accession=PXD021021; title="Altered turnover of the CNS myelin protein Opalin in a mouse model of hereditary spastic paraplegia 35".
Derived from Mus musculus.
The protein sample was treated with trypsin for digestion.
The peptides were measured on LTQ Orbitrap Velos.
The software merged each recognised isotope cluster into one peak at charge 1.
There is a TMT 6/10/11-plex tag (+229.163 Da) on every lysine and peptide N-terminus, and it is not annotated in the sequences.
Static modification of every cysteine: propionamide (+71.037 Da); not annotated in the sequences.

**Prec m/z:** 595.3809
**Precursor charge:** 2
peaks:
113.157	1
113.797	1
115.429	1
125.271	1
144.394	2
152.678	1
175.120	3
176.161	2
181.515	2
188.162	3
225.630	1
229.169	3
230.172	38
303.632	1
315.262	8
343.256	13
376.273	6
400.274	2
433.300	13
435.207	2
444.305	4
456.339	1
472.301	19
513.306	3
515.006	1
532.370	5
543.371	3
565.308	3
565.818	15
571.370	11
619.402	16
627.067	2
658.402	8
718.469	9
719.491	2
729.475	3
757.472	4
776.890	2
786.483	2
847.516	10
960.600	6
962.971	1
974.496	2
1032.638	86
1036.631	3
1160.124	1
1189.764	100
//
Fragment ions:
m/z 433.300: y2
m/z 532.370: y3
m/z 619.402: y4
m/z 718.469: y5
m/z 847.516: y6
m/z 343.256: b1
m/z 472.301: b2
m/z 571.370: b3
m/z 658.402: b4
m/z 757.472: b5
m/z 315.262: a1
m/z 444.305: a2
m/z 543.371: a3
m/z 729.475: a5
m/z 1189.764: prec
m/z 230.172: whole tag
Likeliest peptide: LEVSVGK (prob. 0.99)
Chemical formula: C48[13C]8H98N10[15N]2O15 | Calculated mass: 1188.7484 Da | Matched intensity: 62% | Backbone bonds with an ion: 5 of 6 | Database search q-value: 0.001 | Protein match: Sodium channel regulatory subunit beta-4 (Scn4b, Q7M729) | Protein positions: 31-37 | Species: Mus musculus | Precursor neutral mass: 1188.747 Da | Termini: one end was not made by the enzyme